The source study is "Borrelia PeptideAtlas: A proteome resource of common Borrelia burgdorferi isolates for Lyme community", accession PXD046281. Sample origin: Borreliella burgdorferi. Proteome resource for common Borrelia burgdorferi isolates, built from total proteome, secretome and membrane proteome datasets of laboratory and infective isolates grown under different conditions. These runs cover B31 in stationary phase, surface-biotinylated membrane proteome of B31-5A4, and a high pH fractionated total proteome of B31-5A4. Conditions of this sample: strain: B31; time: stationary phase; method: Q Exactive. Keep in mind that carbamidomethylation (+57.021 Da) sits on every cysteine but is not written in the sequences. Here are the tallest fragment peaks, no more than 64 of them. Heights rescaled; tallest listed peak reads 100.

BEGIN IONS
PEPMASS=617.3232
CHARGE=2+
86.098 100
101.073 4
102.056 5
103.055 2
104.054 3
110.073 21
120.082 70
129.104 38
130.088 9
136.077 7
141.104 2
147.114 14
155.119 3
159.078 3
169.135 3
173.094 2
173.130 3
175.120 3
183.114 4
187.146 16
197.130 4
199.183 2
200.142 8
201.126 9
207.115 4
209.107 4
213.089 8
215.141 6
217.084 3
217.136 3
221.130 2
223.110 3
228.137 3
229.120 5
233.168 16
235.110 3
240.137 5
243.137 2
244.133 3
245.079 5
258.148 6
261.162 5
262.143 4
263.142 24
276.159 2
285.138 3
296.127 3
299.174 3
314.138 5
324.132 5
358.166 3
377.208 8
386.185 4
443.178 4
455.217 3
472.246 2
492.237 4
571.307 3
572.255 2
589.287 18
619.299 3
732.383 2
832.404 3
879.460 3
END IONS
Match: unassigned
Measured neutral mass: 1232.632 Da